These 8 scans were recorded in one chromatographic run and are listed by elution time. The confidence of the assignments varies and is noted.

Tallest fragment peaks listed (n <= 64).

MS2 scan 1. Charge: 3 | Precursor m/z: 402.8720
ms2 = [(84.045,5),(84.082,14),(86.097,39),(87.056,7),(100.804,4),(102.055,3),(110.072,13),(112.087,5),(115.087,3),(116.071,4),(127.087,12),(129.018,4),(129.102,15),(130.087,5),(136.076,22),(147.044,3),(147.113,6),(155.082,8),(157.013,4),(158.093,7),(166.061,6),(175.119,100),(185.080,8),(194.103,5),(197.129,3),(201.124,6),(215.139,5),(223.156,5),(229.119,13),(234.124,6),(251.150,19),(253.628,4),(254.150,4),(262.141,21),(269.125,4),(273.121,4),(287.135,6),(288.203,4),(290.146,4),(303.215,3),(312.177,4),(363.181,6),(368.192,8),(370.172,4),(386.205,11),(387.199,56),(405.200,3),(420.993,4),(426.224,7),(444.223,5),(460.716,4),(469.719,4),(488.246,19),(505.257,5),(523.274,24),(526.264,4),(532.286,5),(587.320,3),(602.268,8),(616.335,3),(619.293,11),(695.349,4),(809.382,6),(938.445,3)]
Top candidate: GPIENYNDRK as its M+1 isotope
How sure: very likely, 90%
Mods: none
Chemical formula: C51H80N16O18
Intensity explained: 27%
Bonds covered: 7 of 9
Stretches of unproven order: G1-P2, N7-D8
Explained peaks: 84.045 -> E-H2O immonium; 84.082 -> K-NH3 immonium; 86.097 -> L/I immonium; 87.056 -> N immonium; 102.055 -> E immonium; 112.087 -> R-NH3 immonium; 127.087 -> a2; 129.102 -> y1-H2O; 130.087 -> y1-NH3; 136.076 -> Y immonium; 147.113 -> y1; 155.082 -> b2; 303.215 -> y2; 405.200 -> y6²⁺; 460.716 -> y7-H2O²⁺; 469.719 -> y7²⁺; 526.264 -> y8²⁺; 532.286 -> y4; 695.349 -> y5

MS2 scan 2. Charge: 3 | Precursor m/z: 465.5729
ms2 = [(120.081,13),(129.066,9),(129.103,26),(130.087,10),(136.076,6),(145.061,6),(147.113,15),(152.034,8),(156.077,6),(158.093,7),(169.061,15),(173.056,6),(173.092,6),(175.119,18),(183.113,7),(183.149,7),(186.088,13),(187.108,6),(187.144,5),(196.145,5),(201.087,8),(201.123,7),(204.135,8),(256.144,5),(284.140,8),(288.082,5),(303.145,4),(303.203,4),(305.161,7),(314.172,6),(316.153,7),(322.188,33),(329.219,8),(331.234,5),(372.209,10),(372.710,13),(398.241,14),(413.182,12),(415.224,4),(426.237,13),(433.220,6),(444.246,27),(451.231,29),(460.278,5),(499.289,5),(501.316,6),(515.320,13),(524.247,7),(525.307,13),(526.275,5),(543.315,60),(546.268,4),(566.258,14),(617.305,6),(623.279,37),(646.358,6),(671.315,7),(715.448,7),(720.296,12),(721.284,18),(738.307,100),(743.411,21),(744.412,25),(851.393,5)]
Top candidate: KTVDVLN[+0.9840]GDEFR as its M+1 isotope
How sure: very likely, 90%
Mods: deamidation on N7
Chemical formula: C60H96N16O22
Intensity explained: 60%
Bonds covered: 9 of 11
Stretches of unproven order: K1-V3
Explained peaks: 120.081 -> F immonium; 145.061 -> int. N[+0.9840]G-CO; 158.093 -> y1-NH3; 173.056 -> int. N[+0.9840]G; 175.119 -> y1; 183.113 -> int. TV-H2O; 201.123 -> int. TV; 288.082 -> int. N[+0.9840]GD; 305.161 -> y2-NH3; 314.172 -> int. VDV; 316.153 -> int. TVD; 322.188 -> y2; 329.219 -> b3; 426.237 -> b4-H2O; 433.220 -> y3-H2O; 444.246 -> b4; 451.231 -> y3; 515.320 -> a5; 524.247 -> y9-H2O²⁺; 525.307 -> b5-H2O; 543.315 -> b5; 566.258 -> y4; 623.279 -> y5; 720.296 -> y6-H2O; 721.284 -> y6-NH3; 738.307 -> y6; 851.393 -> y7

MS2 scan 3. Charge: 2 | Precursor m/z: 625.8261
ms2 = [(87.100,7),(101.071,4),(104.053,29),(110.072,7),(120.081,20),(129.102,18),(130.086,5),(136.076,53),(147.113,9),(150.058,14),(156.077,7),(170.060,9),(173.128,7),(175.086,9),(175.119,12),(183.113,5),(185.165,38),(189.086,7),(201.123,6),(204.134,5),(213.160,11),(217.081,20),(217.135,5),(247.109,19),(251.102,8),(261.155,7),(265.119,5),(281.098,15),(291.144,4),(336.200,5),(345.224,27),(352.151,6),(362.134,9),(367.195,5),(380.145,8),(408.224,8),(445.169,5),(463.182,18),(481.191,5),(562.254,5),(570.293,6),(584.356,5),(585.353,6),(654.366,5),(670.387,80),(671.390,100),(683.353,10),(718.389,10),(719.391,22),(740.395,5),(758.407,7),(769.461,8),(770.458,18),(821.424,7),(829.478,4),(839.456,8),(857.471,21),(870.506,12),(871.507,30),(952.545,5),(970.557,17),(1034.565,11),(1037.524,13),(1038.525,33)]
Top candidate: TDYTVPLDLGR as its M+1 isotope
How sure: near certain, 99%
Mods: none
Chemical formula: C55H88N14O19
Intensity explained: 46%
Bonds covered: 6 of 10
Stretches of unproven order: T1-D2, P6-D8, L9-G10
Explained peaks: 136.076 -> Y immonium; 175.119 -> y1; 189.086 -> a2; 217.081 -> b2; 345.224 -> y3; 352.151 -> a3; 362.134 -> b3-H2O; 380.145 -> b3; 463.182 -> b4-H2O; 481.191 -> b4; 562.254 -> b5-H2O; 670.387 -> y6; 671.390 -> y6+i; 769.461 -> y7; 770.458 -> y7+i; 870.506 -> y8; 871.507 -> y8+i

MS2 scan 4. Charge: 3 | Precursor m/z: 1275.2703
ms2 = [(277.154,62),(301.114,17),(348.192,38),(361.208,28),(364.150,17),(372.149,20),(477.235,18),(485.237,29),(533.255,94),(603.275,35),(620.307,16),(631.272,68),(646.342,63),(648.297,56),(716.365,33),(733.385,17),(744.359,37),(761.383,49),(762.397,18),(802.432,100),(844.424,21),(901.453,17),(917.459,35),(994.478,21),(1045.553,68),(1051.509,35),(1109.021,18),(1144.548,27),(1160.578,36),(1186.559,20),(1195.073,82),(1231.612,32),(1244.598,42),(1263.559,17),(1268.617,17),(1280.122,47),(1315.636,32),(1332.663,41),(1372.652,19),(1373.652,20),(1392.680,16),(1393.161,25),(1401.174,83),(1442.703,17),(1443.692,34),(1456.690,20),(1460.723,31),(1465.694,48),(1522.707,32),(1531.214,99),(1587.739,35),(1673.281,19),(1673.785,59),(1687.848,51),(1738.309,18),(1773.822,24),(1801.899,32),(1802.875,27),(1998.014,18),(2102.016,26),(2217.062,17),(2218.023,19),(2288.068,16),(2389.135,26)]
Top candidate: IYAEGNIMEGNAAVTADNWNGGIQTADKDGVIGDDVK as its M+2 isotope
How sure: near certain, 99%
Mods: none
Chemical formula: C162H253N45O60S
Intensity explained: 87%
Bonds covered: 29 of 36
Stretches of unproven order: I1-Y2, G5-N6, G21-I23, G30-V31, D35-K37
Explained peaks: 277.154 -> b2; 301.114 -> int. EGN; 348.192 -> b3; 361.208 -> y3; 364.150 -> int. YAE; 372.149 -> int. AEGN; 477.235 -> b4; 533.255 -> y5; 620.307 -> a6; 631.272 -> b6-NH3; 646.342 -> y6; 648.297 -> b6; 733.385 -> a7; 744.359 -> b7-NH3; 761.383 -> b7; 802.432 -> y8; 844.424 -> y17²⁺; 901.453 -> y18²⁺; 917.459 -> y9; 994.478 -> y19²⁺; 1045.553 -> y10; 1051.509 -> y20²⁺; 1109.021 -> y21²⁺; 1144.548 -> y22²⁺; 1160.578 -> y11; 1186.559 -> y23-NH3²⁺; 1195.073 -> y23²⁺; 1231.612 -> y12; 1244.598 -> y24²⁺; 1263.559 -> b12; 1280.122 -> y25²⁺; 1315.636 -> y26²⁺; 1332.663 -> y13; 1372.652 -> y27²⁺; 1401.174 -> y28²⁺; 1442.703 -> y14-H2O; 1443.692 -> y14-NH3; 1456.690 -> y29-H2O²⁺; 1460.723 -> y14; 1465.694 -> y29²⁺; 1522.707 -> y30-NH3²⁺; 1531.214 -> y30²⁺; 1587.739 -> y31²⁺; 1673.281 -> y33²⁺; 1673.785 -> b33²⁺; 1687.848 -> y17; 1801.899 -> y18; 2102.016 -> y20; 2217.062 -> y21; 2288.068 -> y22; 2389.135 -> y23

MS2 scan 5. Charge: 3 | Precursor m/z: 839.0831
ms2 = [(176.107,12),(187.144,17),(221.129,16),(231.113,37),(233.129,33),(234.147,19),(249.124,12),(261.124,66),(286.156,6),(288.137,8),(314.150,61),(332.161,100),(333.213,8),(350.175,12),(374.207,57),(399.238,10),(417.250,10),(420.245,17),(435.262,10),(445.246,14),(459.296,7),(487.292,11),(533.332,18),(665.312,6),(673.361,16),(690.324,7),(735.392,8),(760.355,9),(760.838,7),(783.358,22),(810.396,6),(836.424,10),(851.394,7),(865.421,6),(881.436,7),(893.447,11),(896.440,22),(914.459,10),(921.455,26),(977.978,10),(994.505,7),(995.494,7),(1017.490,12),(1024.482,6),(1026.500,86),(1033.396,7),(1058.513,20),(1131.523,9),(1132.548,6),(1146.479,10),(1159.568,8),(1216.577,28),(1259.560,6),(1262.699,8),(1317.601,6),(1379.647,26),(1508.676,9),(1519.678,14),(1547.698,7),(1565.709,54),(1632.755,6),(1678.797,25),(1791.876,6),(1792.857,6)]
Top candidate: FTTIPYIIGEYGTHGESDISVSK as its M+1 isotope
How sure: near certain, 99%
Mods: none
Chemical formula: C114H172N26O38
Intensity explained: 72%
Bonds covered: 18 of 22
Stretches of unproven order: F1-T2, G15-E16, S17-D18, S22-K23
Explained peaks: 221.129 -> a2; 231.113 -> b2-H2O; 233.129 -> int. PY-CO; 234.147 -> y2; 249.124 -> b2; 261.124 -> int. PY; 332.161 -> b3-H2O; 333.213 -> y3; 350.175 -> b3; 374.207 -> int. IPY; 420.245 -> y4; 445.246 -> b4-H2O; 487.292 -> int. IPYI; 533.332 -> y5; 673.361 -> int. PYIIGE; 690.324 -> y13²⁺; 735.392 -> y7; 783.358 -> y15²⁺; 881.436 -> b16-H2O²⁺; 896.440 -> y17²⁺; 921.455 -> y9; 977.978 -> y18²⁺; 1017.490 -> y19-H2O²⁺; 1026.500 -> y19²⁺; 1058.513 -> y10; 1159.568 -> y11; 1216.577 -> y12; 1379.647 -> y13; 1508.676 -> y14; 1547.698 -> y15-H2O; 1565.709 -> y15; 1678.797 -> y16; 1791.876 -> y17

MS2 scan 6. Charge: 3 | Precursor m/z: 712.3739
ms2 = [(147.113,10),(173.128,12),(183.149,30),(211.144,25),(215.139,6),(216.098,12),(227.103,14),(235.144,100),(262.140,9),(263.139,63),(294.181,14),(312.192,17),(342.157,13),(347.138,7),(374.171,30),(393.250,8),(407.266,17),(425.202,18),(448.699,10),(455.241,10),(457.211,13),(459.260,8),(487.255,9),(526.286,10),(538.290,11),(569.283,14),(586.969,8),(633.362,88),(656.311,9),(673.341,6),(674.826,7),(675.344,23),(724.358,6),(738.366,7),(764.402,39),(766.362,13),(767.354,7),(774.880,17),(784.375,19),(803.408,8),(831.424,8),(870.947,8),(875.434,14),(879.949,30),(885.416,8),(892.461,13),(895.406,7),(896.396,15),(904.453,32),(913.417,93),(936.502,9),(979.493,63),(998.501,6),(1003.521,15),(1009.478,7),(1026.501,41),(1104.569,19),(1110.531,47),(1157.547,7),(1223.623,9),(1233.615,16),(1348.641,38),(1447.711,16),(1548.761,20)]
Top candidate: YVLPLTVDETVTQHLYDK as its M+1 isotope
How sure: near certain, 99%
Mods: none
Chemical formula: C98H152N22O31
Intensity explained: 42%
Bonds covered: 16 of 17
Stretches of unproven order: Y1-V2
Explained peaks: 147.113 -> y1; 235.144 -> a2; 262.140 -> y2; 263.139 -> b2; 294.181 -> int. PLT-H2O; 312.192 -> int. PLT; 425.202 -> y3; 526.286 -> int. PLTVD; 538.290 -> y4; 586.969 -> y15³⁺; 674.826 -> y11²⁺; 675.344 -> y5; 724.358 -> y12²⁺; 766.362 -> y13-NH3²⁺; 774.880 -> y13²⁺; 803.408 -> y6; 831.424 -> y14²⁺; 870.947 -> y15-H2O²⁺; 879.949 -> y15²⁺; 904.453 -> y7; 936.502 -> y16²⁺; 1003.521 -> y8; 1104.569 -> y9; 1233.615 -> y10; 1348.641 -> y11; 1447.711 -> y12; 1548.761 -> y13

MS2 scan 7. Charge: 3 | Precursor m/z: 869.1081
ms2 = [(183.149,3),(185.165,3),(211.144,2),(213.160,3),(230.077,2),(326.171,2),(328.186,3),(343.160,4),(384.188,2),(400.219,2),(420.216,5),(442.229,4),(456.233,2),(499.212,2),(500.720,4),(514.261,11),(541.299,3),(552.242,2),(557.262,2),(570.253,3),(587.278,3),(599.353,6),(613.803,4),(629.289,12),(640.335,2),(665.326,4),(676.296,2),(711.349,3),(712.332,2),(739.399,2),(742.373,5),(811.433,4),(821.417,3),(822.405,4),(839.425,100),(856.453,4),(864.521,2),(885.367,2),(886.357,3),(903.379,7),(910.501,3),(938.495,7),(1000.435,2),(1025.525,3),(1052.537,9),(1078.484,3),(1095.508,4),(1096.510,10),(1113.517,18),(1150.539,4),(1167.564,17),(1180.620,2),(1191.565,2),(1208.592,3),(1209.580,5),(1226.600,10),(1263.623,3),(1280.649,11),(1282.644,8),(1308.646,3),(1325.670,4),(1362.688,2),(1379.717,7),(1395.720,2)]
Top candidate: GGSSLNASNDPLIVIDNVPIDNN[-17.0265]GVK
How sure: toss-up, 55%
Other candidates: GGSSLNASNDPLIVIDNVPIDN[-17.0265]NGVK [long shot, 15%]
The fragments leave the site open.
Explained peaks (first sequence): 183.149 -> int. PL-CO; 185.165 -> int. IV-CO; 211.144 -> int. PL; 213.160 -> int. IV; 230.077 -> int. ND; 326.171 -> int. DPL; 328.186 -> int. VID; 343.160 -> int. IDN; 384.188 -> b5-H2O; 400.219 -> y4; 420.216 -> y8²⁺; 442.229 -> int. VIDN; 499.212 -> b6-NH3; 514.261 -> y5; 570.253 -> b7-NH3; 587.278 -> b7; 629.289 -> y6; 742.373 -> y7; 821.417 -> y8-H2O; 822.405 -> y8-NH3; 839.425 -> y8; 885.367 -> b10-H2O; 886.357 -> b10-NH3; 903.379 -> b10; 938.495 -> y9; 1000.435 -> b11; 1052.537 -> y10; 1095.508 -> b12-H2O; 1113.517 -> b12; 1150.539 -> y11-NH3; 1167.564 -> y11; 1208.592 -> b13-H2O; 1209.580 -> b13-NH3; 1226.600 -> b13; 1263.623 -> y12-NH3; 1280.649 -> y12; 1308.646 -> b14-NH3; 1325.670 -> b14; 1362.688 -> y13-NH3; 1379.717 -> y13

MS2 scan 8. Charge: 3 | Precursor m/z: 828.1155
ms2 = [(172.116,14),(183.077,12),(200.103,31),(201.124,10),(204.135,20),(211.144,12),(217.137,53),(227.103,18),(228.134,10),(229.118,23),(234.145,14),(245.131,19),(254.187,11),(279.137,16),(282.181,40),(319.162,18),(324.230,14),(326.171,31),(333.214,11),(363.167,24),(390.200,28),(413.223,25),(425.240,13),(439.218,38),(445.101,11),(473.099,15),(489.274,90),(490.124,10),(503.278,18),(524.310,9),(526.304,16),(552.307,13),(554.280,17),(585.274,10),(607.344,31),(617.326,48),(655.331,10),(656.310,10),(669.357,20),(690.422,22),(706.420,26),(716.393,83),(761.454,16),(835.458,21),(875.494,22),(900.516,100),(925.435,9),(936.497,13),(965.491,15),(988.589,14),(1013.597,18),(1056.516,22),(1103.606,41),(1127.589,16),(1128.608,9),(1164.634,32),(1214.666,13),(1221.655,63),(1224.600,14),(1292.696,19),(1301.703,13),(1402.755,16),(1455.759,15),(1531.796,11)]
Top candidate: MIPAIPEVVETSSNLAIVNIADGK as its M+1 isotope
How sure: near certain, 99%
Mods: none
Chemical formula: C109H185N27O36S
Intensity explained: 43%
Bonds covered: 15 of 23
Stretches of unproven order: M1-I2, P3-A4, P6-V9, S13-N14, A16-I17, G23-K24
Explained peaks: 204.135 -> y2; 217.137 -> a2; 245.131 -> b2; 282.181 -> int. IPA; 319.162 -> y3; 326.171 -> int. PEV; 390.200 -> y4; 413.223 -> b4; 425.240 -> int. PEVV; 503.278 -> y5; 526.304 -> b5; 554.280 -> int. PEVVE; 607.344 -> int. PAIPEV; 617.326 -> y6; 655.331 -> int. PEVVET; 716.393 -> y7; 900.516 -> y9; 1013.597 -> y10; 1214.666 -> y12; 1301.703 -> y13; 1402.755 -> y14; 1531.796 -> y15

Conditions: Source species: Segatella baroniae B14. Conditions of this sample: strain: B14; material: cells; medium: M2-B. Protease for the digest: trypsin. Acquisition details: instrument Q Exactive HF, fragmentation HCD.